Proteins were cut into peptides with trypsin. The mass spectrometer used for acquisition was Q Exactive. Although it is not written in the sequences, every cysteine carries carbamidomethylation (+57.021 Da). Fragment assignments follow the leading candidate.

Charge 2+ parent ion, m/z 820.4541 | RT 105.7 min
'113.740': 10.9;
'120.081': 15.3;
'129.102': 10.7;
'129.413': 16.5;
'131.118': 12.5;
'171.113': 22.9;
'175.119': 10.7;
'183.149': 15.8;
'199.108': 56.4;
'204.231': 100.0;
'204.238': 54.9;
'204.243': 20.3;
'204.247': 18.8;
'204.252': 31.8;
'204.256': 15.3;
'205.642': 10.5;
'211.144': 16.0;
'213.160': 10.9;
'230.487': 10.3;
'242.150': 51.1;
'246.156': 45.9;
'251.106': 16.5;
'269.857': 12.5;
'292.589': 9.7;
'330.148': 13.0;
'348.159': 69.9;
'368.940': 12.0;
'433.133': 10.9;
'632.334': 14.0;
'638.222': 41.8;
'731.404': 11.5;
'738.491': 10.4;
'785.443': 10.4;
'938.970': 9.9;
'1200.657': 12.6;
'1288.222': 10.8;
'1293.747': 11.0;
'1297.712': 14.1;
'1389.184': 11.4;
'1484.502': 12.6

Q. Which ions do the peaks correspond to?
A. 175.119: y1; 242.150: b2; 246.156: y2; 632.334: y6; 731.404: y7; 1200.657: y11; 1297.712: y12

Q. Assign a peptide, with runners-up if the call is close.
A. LQTPLNELVSALDAR
Estimated confidence: firm, 99%

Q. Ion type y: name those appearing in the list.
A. y1, y2, y6, y7, y11 and y12.

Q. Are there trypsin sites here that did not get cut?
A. No missed cleavages.

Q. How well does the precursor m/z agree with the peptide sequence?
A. The m/z calculates to 820.4543, so the error is -0.3 ppm.

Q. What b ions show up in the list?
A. b2.